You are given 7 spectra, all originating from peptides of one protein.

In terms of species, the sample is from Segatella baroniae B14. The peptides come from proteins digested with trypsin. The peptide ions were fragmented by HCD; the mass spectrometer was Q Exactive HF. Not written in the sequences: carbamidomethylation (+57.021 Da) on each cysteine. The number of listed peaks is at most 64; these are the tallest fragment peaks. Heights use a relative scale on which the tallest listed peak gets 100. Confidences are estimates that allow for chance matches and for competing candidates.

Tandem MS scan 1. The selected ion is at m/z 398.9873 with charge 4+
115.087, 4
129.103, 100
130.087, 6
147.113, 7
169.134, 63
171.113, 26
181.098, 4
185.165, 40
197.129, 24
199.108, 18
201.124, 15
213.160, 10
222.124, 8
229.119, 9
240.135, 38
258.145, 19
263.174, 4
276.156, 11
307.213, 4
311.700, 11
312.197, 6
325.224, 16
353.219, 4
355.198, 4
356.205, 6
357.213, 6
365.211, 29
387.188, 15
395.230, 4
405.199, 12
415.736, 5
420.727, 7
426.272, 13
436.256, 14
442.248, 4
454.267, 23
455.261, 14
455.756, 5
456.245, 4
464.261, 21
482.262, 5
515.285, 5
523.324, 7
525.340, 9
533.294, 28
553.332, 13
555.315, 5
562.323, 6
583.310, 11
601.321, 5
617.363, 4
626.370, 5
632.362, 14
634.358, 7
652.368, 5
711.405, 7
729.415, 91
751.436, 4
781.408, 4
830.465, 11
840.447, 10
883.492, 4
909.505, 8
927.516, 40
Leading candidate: IVEKPVPTPVKEEK - 99%
Assignments:
129.103: y1-H2O
729.415: y6
169.134: int(PV-CO)
185.165: a2
927.516: y8
365.211: y6++
533.294: y4
171.113: int(PT-CO)
197.129: int(PV)
454.267: int(VEKP)
464.261: y8++
258.145: y2-H2O
199.108: int(PT)
325.224: int(KPV)
387.188: y3-H2O
201.124: int(VE-CO)
632.362: y5
455.261: y8-H2O++
426.272: int(TPVK)
405.199: y3
830.465: y7
276.156: y2
583.310: int(PVKEE)
213.160: b2
229.119: int(VE)
909.505: y8-H2O
147.113: y1
523.324: int(PTPVK)
711.405: y6-H2O
130.087: y1-NH3
562.323: y10++
357.213: int(VEK)
356.205: y6-H2O++
626.370: y11++
515.285: y4-H2O
652.368: int(PTPVKE)
415.736: y7++
355.198: int(EKP)
395.230: int(PVPT)
617.363: y11-H2O++
181.098: int(PT-H2O)

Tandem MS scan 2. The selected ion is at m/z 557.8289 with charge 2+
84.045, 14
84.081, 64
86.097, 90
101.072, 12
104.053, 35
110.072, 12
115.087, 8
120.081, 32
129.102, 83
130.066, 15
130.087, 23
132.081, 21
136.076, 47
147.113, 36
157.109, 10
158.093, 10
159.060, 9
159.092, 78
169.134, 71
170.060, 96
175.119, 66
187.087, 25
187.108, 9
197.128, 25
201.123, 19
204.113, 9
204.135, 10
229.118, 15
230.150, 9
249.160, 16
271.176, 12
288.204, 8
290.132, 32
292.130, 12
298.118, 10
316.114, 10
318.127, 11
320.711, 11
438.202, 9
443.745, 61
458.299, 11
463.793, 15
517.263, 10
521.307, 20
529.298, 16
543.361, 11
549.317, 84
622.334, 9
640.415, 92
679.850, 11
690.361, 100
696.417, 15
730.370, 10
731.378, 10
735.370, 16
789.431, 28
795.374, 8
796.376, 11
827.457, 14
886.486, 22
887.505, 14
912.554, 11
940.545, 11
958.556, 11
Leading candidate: RAQAVVAMLR - 99%
Assignments:
86.097: L/I immonium
549.317: precursor-NH3++
175.119: y1
104.053: M immonium
696.417: b7
827.457: b8
84.045: Q-NH3 immonium
887.505: y8
271.176: y2-NH3
101.072: Q immonium
958.556: y9
940.545: b9
157.109: y1-H2O
158.093: y1-NH3
288.204: y2

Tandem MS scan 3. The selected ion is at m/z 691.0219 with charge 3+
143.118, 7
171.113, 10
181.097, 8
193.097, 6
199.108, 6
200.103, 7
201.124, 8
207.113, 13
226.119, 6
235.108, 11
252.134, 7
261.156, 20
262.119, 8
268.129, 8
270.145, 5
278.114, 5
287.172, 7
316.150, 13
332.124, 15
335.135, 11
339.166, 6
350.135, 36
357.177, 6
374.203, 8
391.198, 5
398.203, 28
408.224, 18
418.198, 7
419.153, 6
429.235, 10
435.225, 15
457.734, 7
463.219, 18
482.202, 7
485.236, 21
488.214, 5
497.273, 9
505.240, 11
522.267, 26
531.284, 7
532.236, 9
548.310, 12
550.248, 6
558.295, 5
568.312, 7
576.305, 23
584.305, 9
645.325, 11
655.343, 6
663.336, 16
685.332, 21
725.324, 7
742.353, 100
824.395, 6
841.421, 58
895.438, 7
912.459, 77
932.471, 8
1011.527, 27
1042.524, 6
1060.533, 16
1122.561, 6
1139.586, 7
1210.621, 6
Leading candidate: FSDLLSPTAQVAVGYNFNK - 99%
Assignments:
742.353: y6
912.459: y8
841.421: y7
350.135: b3
398.203: int(PTAQ)
1011.527: y9
522.267: y4
576.305: b5
685.332: y5
261.156: y2
463.219: b4
408.224: y3
663.336: b6
1060.533: b10
332.124: b3-H2O
435.225: a4
207.113: a2
316.150: int(SDL)
548.310: a5
235.108: b2
645.325: b6-H2O
505.240: y4-NH3
335.135: int(GYN)
429.235: int(SDLL)
171.113: int(VA)
497.273: int(PTAQV)
201.124: int(LS)
181.097: int(PT-H2O)
262.119: int(NF)
932.471: b9
725.324: y6-NH3
200.103: int(AQ)
143.118: int(VA-CO)
252.134: int(PTA-H2O)
895.438: y8-NH3
568.312: int(PTAQVA)
482.202: int(GYNF)
1139.586: y10
1122.561: y10-NH3
357.177: int(SPTA)
1042.524: b10-H2O
199.108: int(PT)
824.395: y7-NH3
1210.621: y11
278.114: int(YN)
558.295: b5-H2O
391.198: y3-NH3
270.145: int(PTA)

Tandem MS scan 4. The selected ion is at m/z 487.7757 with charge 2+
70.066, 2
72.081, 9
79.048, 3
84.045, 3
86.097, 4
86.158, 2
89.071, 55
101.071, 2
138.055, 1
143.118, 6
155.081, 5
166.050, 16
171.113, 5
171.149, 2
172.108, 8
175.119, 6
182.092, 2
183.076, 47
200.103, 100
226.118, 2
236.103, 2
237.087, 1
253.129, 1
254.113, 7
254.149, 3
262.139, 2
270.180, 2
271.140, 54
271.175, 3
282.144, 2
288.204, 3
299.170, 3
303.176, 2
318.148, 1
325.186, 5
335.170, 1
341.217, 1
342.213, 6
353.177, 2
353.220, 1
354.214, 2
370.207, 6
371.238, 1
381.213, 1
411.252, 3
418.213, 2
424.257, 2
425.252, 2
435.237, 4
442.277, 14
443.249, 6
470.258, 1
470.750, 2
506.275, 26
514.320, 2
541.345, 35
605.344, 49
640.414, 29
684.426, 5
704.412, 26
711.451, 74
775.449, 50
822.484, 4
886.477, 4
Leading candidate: AQAVVAM[+15.9949]LR - 99%
Assignments:
200.103: b2
711.451: y7-CH4SO
271.140: b3
775.449: y7
605.344: y5
183.076: b2-NH3
541.345: y5-CH4SO
640.414: y6-CH4SO
704.412: y6
506.275: y4
442.277: y4-CH4SO
72.081: V immonium
172.108: a2
254.113: b3-NH3
175.119: y1
143.118: int(AV-CO)
342.213: a4
370.207: b4
171.113: int(AV)
435.237: y3
886.477: y8-NH3
86.097: L/I immonium
288.204: y2
299.170: int(QAV)
84.045: Q-NH3 immonium
271.175: y2-NH3
270.180: int(AVV)
418.213: y3-NH3
182.092: b2-H2O
303.176: y5++
101.071: Q immonium
371.238: y3-CH4SO
341.217: int(AVVA)
253.129: b3-H2O
318.148: int(VAM[+15.9949])

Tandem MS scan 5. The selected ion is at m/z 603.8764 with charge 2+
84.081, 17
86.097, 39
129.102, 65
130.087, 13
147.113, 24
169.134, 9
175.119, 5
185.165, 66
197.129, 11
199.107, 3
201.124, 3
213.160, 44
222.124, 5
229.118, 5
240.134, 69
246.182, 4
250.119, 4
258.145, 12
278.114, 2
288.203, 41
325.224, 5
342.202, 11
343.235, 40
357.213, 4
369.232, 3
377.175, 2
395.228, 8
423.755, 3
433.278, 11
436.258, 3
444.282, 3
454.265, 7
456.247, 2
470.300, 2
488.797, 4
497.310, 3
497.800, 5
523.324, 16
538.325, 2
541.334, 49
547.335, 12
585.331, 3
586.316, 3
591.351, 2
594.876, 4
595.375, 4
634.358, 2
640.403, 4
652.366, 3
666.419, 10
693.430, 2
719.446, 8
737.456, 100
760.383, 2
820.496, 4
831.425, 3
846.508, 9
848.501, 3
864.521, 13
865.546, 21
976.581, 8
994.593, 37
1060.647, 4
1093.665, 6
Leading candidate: IVEKPVPTPVK - 99%
Assignments:
737.456: y7
240.134: int(EK-H2O)
185.165: a2
129.102: y1-H2O
541.334: y5
213.160: b2
343.235: y3
86.097: L/I immonium
994.593: y9
147.113: y1
865.546: y8
84.081: K-NH3 immonium
523.324: y5-H2O
864.521: b8
130.087: y1-NH3
258.145: int(EK)
547.335: y10++
433.278: y8++
342.202: b3
197.129: int(PV)
666.419: b6
169.134: int(PV-CO)
846.508: b8-H2O
395.228: int(PVPT)
719.446: y7-H2O
976.581: y9-H2O
454.265: int(VEKP)
1093.665: y10
229.118: int(VE)
325.224: y3-H2O
497.800: y9++
640.403: y6
1060.647: b10
595.375: precursor-H2O++ 13C
246.182: y2
357.213: int(VEK)
488.797: y9-H2O++
594.876: precursor-H2O++
199.107: int(PT)
444.282: y4
201.124: int(VE-CO)
423.755: b8-H2O++
369.232: y7++
470.300: b4
591.351: int(PVPTPV)
538.325: y10-H2O++

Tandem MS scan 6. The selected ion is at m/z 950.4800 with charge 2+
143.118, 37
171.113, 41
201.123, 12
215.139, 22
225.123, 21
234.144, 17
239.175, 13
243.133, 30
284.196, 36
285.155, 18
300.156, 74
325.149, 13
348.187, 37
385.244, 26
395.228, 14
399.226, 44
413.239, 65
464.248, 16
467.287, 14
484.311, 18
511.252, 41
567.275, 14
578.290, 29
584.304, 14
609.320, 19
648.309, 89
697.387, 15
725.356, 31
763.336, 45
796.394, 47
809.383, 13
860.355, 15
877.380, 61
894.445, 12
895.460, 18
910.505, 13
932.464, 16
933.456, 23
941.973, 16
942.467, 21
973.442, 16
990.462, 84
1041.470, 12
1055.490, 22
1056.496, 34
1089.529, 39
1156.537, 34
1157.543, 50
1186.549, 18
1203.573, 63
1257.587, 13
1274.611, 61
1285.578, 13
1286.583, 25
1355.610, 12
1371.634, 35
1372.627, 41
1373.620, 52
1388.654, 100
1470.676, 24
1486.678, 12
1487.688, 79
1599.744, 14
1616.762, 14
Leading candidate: IGIEVNANVLNDHYNSK - 99%
Assignments:
1388.654: y12
648.309: y5
990.462: y8
413.239: b4
1203.573: y10
877.380: y7
1274.611: y11
1373.620: y12-NH3 13C2
763.336: y6
399.226: int(GIEV)
171.113: b2
511.252: y4
1372.627: y12-NH3 13C
1089.529: y9
348.187: y3
143.118: a2
284.196: b3
1371.634: y12-NH3
385.244: a4
942.467: precursor-NH3++ 13C
609.320: b6-NH3
1186.549: y10-NH3
285.155: int(VNA)
234.144: y2
941.973: precursor-NH3++
973.442: y8-NH3
860.355: y7-NH3
697.387: b7
395.228: b4-H2O
1616.762: y14
1599.744: y14-NH3
910.505: b9
1257.587: y11-NH3
Probable second peptide in the scan: ELGLNSETCVAFNTTSR (2+, m/z 949.95): b2 243.133, b3 300.156, y4 464.248, y5 578.290, y6 725.356, y7 796.394, y8 895.460, y9 1055.490, y10 1156.537, y11 1285.578

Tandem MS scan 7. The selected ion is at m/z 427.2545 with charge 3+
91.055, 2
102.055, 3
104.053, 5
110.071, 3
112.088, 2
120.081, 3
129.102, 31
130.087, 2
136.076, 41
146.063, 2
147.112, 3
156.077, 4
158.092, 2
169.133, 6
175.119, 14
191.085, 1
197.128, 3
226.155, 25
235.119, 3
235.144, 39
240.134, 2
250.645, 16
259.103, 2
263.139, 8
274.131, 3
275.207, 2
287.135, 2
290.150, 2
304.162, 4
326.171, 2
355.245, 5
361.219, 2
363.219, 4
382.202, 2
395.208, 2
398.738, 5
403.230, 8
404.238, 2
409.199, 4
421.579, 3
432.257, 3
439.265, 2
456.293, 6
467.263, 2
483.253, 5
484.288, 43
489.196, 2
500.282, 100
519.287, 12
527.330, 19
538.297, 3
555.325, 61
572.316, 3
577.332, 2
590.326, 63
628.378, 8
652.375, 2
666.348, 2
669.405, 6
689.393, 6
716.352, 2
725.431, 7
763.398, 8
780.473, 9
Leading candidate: RVVEAPKPVER - 99%
Assignments:
500.282: y4
555.325: b5
484.288: b4
226.155: int(PK)
527.330: a5
250.645: y4++
175.119: y1
780.473: b7
628.378: y5
403.230: y3
725.431: y6
456.293: a4
169.133: int(PV-CO)
355.245: b3
398.738: y7++
483.253: y4-NH3
363.219: y6++
304.162: y2
197.128: int(PV)
538.297: b5-NH3
421.579: precursor-NH3+++
120.081: b2-NH3++
102.055: E immonium
467.263: b4-NH3
158.092: y1-NH3
112.088: R-NH3 immonium
287.135: y2-NH3
439.265: b8++
326.171: int(PVE)
652.375: b6
Probable second peptide in the scan: YVASASVR (2+, m/z 426.73): b2 263.139, y3 361.219, y4 432.257, y5 519.287, y6 590.326, y7 689.393

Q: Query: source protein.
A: Major outer membrane protein OmpA (PBR_1963, D8DWD3).

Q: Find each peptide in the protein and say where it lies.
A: FSDLLSPTAQVAVGYNFNK (52-70), IGIEVNANVLNDHYNSK (194-210), RVVEAPKPVER (236-246), IVEKPVPTPVK (251-261), IVEKPVPTPVKEEK (251-264), RAQAVVAMLR (328-337), AQAVVAMLR (329-337).

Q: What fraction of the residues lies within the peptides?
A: 71 of 373 amino acid residues (19%).